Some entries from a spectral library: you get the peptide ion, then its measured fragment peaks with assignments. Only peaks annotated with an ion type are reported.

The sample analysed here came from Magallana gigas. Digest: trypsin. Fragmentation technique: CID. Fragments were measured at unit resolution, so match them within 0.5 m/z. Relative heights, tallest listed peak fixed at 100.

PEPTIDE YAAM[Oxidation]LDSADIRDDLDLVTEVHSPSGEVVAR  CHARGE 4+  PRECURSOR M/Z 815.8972
566.35 <3%> = b5
764.09 <11%> = y21-H2O+++
770.10 <100%> = y21+++
797.53 <8%> = y8-NH3
798.45 <4%> = y8-NH3 isotope
839.46 <3%> = b8
861.10 <19%> = y24+++
899.48 <57%> = y25+++
901.62 <8%> = y9
937.18 <61%> = y26+++
954.37 <14%> = b9
986.15 <42%> = y27+++
1003.93 <10%> = y28-H2O+++ or y28-NH3+++
1009.90 <78%> = y28+++
1033.45 <13%> = y29+++
1038.66 <5%> = y10
Probability correct: 0.99

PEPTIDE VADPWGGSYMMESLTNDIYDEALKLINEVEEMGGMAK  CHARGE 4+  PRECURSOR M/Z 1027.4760
406.45 <10%> = y4
463.37 <19%> = y5
569.38 <12%> = b5
594.42 <14%> = y6
723.51 <13%> = y7
813.51 <13%> = b15++
852.44 <53%> = y8
971.85 <68%> = y26+++
989.22 <11%> = y18++
1064.45 <15%> = b10
1070.59 <28%> = y19++
1080.71 <19%> = y10
1184.68 <19%> = y21++
1194.53 <60%> = y11
1241.51 <53%> = y22++
1274.85 <37%> = y34+++
1280.06 <26%> = b23++
1292.51 <100%> = y23++
1313.24 <30%> = y35+++
1393.50 <9%> = b13-H2O
1400.53 <45%> = b25++
1411.70 <10%> = b13
1457.10 <56%> = y26++ or b26++
1579.03 <26%> = b28++ or y28-H2O++
1628.17 <14%> = b29++
1757.58 <15%> = b31++
Probability correct: 0.99

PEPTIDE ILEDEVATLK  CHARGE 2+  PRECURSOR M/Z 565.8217
199.12 <8%> = a2
227.19 <15%> = b2
356.12 <7%> = b3
361.50 <10%> = y3
432.34 <8%> = y4
509.53 <8%> = y9++
531.51 <16%> = y5
556.58 <90%> = p-H2O++
660.55 <11%> = y6
699.37 <7%> = b6
770.37 <7%> = b7
775.51 <21%> = y7
886.53 <9%> = y8-H2O
904.47 <100%> = y8
905.46 <7%> = y8 isotope
1017.51 <8%> = y9
Probability correct: 0.99

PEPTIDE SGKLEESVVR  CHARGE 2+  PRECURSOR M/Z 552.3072
175.14 <6%> = y1
255.20 <3%> = b3-H2O
273.24 <9%> = b3
274.20 <5%> = y2
368.27 <18%> = b4-H2O
373.37 <3%> = y3
386.30 <39%> = b4
387.30 <8%> = b4 isotope
460.37 <25%> = y4
461.41 <3%> = y4 isotope
480.53 <56%> = y8++
508.85 <9%> = y9++
515.33 <17%> = b5
516.36 <5%> = b5 isotope
543.58 <55%> = p-H2O++
571.40 <3%> = y5-H2O
589.43 <36%> = y5
590.35 <8%> = y5 isotope
644.39 <12%> = b6
645.40 <3%> = b6 isotope
700.48 <4%> = y6-H2O
718.46 <100%> = y6
719.47 <27%> = y6 isotope
830.44 <3%> = b8
831.53 <92%> = y7
832.53 <25%> = y7 isotope
929.52 <7%> = b9
930.67 <3%> = b9 isotope
Probability correct: 0.99

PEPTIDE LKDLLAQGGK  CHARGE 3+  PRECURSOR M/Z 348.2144
147.13 <3%> = y1
195.18 <11%> = y4++
230.73 <33%> = y5++
261.22 <45%> = y3
292.27 <54%> = b5++
327.79 <24%> = b6++
371.28 <6%> = y4-H2O
372.29 <12%> = y4-NH3
389.27 <53%> = y4
390.39 <8%> = y4 isotope
391.86 <18%> = b7++
420.29 <15%> = b8++
460.35 <100%> = y5
461.38 <11%> = y5 isotope
465.50 <31%> = y9++
470.38 <14%> = b4
573.52 <4%> = y6
583.42 <17%> = b5
654.36 <9%> = b6
Probability correct: 0.99